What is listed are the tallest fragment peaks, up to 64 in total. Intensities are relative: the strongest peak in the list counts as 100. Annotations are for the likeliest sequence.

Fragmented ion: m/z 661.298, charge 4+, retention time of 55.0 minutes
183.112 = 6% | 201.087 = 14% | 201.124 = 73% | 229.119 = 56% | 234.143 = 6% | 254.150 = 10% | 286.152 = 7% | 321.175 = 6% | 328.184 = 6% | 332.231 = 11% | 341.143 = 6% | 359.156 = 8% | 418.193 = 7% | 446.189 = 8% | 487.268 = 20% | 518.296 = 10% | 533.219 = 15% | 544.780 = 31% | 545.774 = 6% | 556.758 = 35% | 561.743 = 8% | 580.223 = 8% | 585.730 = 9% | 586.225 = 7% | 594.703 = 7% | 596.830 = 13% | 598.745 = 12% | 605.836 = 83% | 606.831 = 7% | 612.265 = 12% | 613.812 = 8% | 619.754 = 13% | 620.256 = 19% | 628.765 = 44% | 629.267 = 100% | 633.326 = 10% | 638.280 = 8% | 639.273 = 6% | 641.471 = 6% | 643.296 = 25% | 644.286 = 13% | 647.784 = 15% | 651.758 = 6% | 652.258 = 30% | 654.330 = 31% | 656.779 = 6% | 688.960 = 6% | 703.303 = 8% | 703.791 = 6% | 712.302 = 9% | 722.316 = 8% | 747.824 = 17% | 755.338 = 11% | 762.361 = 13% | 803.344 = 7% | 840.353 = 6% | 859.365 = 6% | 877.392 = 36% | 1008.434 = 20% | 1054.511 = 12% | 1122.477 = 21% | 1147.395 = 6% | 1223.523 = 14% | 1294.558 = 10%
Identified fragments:
  332.231 y3 +GKK
  518.296 y5 +AD
  633.326 y6 +D
  762.361 y7 +E
  877.392 y8 +D
  1008.434 y9 +M
  1122.477 y10 +N
  561.743 y10^2
  1223.523 y11 +T
  612.265 y11^2
  1294.558 y12 +A
  647.784 y12^2
  712.302 y13^2 +E
  747.824 y14^2 +A
  840.353 y16^2 +GQ
  229.119 b2 +VE
  328.184 b3 +V
  639.273 y12-NH3^2
  703.303 y13-H2O^2
  703.791 y13-NH3^2
  803.344 y15-NH3^2
  201.124 a2
Putative IDs:
1. VEVTK[+162.0528]DEGQAEATNMDEDADGKK (85%)
2. another sequence or form (15%)
Modifications: a hexose on K5
Formula: C105H172N28O49S
Calculated mass: 2641.1549 Da
Bond coverage: 14 of 22
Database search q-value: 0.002

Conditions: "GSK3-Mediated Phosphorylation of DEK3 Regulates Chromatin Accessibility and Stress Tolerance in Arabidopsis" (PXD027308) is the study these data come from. The specimen is from Arabidopsis thaliana. Sample details: material: seedling nuclei; time: 10 days old; genotype: DEK3-GFP wild type; treatment: GFP immunoprecipitation; extract: anti-GFP pull-down of cross-linked nuclear extract. Digested with trypsin. These are HCD spectra acquired on Q Exactive.